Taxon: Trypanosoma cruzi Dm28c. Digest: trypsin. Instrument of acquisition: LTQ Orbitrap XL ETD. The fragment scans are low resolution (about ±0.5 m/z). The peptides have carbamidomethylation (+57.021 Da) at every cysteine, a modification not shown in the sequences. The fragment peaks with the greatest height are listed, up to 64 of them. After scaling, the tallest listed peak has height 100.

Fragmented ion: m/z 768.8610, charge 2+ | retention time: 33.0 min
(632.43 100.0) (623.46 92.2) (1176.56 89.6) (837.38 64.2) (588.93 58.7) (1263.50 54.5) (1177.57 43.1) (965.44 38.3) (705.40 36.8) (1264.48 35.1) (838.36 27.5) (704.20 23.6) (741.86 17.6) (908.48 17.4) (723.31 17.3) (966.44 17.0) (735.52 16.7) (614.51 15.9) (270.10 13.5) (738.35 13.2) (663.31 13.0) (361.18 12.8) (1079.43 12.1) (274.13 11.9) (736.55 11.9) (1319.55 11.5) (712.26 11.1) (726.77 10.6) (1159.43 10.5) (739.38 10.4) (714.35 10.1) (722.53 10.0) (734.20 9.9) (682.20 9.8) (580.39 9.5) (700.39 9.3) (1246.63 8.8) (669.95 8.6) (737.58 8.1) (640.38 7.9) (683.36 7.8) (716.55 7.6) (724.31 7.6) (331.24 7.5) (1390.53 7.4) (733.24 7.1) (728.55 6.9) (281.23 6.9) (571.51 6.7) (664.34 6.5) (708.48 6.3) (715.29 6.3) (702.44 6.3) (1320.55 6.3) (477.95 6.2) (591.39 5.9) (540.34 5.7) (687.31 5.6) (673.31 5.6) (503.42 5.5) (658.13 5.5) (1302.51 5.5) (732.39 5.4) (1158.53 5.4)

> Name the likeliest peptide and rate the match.
  LCSPNGASSCTAIAK, probability 0.99

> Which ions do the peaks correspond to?
632.43 is y13++, 623.46 is y13-H2O++, 1176.56 is y12, 837.38 is y8, 588.93 is y12++, 1263.50 is y13, 1177.57 is y12 13C, 965.44 is y10, 1264.48 is y13 13C, 838.36 is y8 13C, 908.48 is y9, 966.44 is y10 13C, 663.31 is y6, 361.18 is b3, 1079.43 is y11, 274.13 is b2, 1319.55 is b13, 712.26 is y14++, 1159.43 is y12-NH3, 682.20 is b7-H2O, 700.39 is b7, 1246.63 is y13-NH3, 331.24 is y3, 1390.53 is b14, 733.24 is y7-NH3, 664.34 is y6 13C, 1320.55 is b13 13C, 540.34 is y11++, 503.42 is y5, 1302.51 is b13-NH3, 732.39 is y7-H2O, 1158.53 is y12-H2O

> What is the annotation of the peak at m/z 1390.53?
m/z 1390.53 is b14: the first 14 residues (LCSPNGASSCTAIA), charge 1+.

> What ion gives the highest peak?
mz=632.43; ion=y13++; description=the last 13 residues (SPNGASSCTAIAK), charge 2+